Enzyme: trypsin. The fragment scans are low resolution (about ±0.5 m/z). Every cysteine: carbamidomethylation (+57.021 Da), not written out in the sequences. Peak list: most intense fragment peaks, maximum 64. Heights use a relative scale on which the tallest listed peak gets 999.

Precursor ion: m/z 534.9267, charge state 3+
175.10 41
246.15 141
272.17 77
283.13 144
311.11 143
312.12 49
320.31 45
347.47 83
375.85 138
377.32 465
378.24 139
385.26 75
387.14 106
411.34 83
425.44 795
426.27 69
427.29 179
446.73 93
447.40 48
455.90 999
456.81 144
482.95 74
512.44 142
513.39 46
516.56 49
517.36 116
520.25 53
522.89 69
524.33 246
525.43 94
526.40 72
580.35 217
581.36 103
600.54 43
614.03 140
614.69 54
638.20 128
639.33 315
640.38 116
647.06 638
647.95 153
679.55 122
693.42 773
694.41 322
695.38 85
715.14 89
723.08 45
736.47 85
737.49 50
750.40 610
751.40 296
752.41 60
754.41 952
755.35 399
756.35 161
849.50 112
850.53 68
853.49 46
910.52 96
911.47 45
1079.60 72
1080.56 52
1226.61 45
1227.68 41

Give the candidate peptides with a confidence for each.
YFPTALGVDDFMAR
Match probability: 99%

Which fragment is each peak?
ion	m/z
y1	175.10
y2	246.15
y3	377.32
y4	524.33
y5	639.33
y5^2	320.31
y6	754.41
y7	853.49
y7^2	427.29
y8	910.52
y8^2	455.90
y9^2	512.44
y12^2	647.06
b2	311.11
b5	580.35
b6	693.42
b6^2	347.47
b7	750.40
b7^2	375.85
b8	849.50
b8^2	425.44
b9^2	482.95
b10	1079.60
b11	1226.61
b11^2	614.03
b12^2	679.55
b13^2	715.14
y8-H2O^2	446.73
a2	283.13
y3 isotope	378.24
y4 isotope	525.43
b5 isotope	581.36
y5 isotope	640.38
b6 isotope	694.41
b7 isotope	751.40
y6 isotope	755.35
b8 isotope	850.53
y8 isotope	911.47
b10 isotope	1080.56
b11 isotope	1227.68